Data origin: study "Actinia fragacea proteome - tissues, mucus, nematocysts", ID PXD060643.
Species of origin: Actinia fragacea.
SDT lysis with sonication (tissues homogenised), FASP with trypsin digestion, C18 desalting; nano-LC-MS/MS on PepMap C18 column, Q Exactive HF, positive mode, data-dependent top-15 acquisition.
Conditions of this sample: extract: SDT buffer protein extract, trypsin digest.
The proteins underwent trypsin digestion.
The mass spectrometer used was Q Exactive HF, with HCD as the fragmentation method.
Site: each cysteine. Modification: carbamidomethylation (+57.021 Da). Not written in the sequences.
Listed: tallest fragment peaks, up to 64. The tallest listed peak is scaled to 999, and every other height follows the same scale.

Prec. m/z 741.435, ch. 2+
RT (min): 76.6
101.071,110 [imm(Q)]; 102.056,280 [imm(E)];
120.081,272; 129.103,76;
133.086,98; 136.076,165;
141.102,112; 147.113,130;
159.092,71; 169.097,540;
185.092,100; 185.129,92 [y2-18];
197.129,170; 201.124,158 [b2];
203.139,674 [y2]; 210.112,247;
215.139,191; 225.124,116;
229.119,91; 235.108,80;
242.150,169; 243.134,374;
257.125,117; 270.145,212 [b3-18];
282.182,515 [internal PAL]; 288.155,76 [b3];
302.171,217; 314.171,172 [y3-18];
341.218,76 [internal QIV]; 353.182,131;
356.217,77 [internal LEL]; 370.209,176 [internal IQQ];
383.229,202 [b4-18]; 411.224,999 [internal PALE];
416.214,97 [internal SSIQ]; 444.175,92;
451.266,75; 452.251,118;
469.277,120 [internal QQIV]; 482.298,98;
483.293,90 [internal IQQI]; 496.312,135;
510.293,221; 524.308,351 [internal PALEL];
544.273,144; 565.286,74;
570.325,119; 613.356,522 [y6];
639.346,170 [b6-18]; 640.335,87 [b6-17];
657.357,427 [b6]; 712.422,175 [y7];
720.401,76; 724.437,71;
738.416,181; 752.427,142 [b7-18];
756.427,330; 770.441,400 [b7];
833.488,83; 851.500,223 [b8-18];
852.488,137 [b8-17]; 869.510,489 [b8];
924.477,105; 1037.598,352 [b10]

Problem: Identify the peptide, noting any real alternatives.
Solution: ISSIQQIVPALELA, 0.99